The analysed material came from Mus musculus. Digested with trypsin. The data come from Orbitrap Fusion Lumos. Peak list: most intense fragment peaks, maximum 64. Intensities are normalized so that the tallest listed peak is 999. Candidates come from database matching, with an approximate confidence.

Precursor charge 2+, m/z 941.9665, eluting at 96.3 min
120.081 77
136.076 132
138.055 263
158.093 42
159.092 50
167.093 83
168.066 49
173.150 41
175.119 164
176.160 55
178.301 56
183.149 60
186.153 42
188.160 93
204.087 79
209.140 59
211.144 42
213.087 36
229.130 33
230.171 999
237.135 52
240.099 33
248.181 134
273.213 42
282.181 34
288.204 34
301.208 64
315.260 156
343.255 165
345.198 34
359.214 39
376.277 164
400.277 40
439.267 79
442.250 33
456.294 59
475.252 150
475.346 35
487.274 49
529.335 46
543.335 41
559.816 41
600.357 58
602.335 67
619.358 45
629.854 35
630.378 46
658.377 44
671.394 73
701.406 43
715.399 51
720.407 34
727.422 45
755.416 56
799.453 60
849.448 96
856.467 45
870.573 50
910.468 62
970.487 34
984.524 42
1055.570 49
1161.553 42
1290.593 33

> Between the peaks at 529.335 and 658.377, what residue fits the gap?
The difference is 129.042, which corresponds to glutamate (E), residue mass 129.043.

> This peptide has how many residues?
It has 14 residues.

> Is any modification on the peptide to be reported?
Yes: a TMT 6/10/11-plex tag on the N-terminus and oxidation on M5.

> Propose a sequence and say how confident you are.
(tmt)-LWEGM(ox)GDETYPLAR - 99%

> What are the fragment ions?
Y immonium 136.076
y1-NH3+ 158.093
W immonium 159.092
y1+ 175.119
y2-NH3+ 229.130
cleaved tag 230.171
int(PLA) 282.181
a1+ 315.260
b1+ 343.255
y4-NH3+ 439.267
y4+ 456.294
b2+ 529.335
y5-NH3+ 602.335
y5+ 619.358
a3+ 630.378
b3+ 658.377
b4+ 715.399
y6+ 720.407
y7+ 849.448
b7-CH4SO+ 970.487
y11-CH4SO+ 1161.553
y12-CH4SO+ 1290.593

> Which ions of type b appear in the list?
b1, b2, b3 and b4.

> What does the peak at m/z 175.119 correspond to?
Ion y1+ is the peak at m/z 175.119: the last residue (R), charge 1+.

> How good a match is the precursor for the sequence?
The calculated m/z is 941.9640, so the error is +2.7 ppm.

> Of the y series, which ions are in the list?
y1, y4, y5, y6 and y7.